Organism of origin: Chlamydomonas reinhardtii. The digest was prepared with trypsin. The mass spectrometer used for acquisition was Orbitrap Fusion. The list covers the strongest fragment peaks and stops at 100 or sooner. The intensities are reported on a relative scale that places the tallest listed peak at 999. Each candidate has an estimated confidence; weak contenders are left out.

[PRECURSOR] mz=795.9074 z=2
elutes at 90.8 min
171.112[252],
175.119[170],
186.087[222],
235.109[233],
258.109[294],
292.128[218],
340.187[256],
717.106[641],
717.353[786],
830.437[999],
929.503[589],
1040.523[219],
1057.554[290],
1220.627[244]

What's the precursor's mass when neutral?
(m/z − 1.00728) × 2 = 1589.800 Da.

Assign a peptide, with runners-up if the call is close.
LGEAYQVLGNEELR
Estimated probability: 99%

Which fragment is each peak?
175.12 [y1 +R], 717.35 [y6], 830.44 [y7 +L], 929.50 [y8 +V], 1057.55 [y9 +Q], 1220.63 [y10 +Y], 171.11 [b2 +LG], 235.11 [internal AY], 258.11 [internal GEA], 292.13 [internal YQ]